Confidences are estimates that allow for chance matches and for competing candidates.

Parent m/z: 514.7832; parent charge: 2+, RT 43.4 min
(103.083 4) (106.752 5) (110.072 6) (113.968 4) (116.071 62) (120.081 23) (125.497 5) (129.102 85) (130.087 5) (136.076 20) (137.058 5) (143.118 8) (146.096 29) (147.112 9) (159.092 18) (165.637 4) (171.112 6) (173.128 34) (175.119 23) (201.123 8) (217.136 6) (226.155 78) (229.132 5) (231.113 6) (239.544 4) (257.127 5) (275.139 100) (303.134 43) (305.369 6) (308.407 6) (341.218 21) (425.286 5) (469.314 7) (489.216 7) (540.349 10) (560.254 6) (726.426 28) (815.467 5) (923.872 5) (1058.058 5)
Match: (+26.02)-EFWAKPKP
Estimated probability: 90%
Precursor error: +2.7 ppm | Bonds covered: 5 of 7 | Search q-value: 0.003 | Protein match: HIG1 domain family member 1A, mitochondrial (HIGD1A, Q9Y241) | Protein positions: 86-93 | Precursor neutral mass: 1027.552 Da | Residues whose order the peaks leave open: E1-F2, P6-K7
Marked peaks: 275.139 -> a2; 226.155 -> y2-18; 116.071 -> y1; 303.134 -> b2; 726.426 -> y6; 120.081 -> F immonium; 341.218 -> y3; 159.092 -> W immonium; 540.349 -> y5; 469.314 -> y4; 489.216 -> b3; 560.254 -> b4; 425.286 -> internal AKPK

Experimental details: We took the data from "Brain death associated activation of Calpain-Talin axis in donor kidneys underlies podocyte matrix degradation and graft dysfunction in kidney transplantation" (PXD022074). Species of origin: Homo sapiens. Protein cleavage by trypsin. Measured on Q Exactive HF.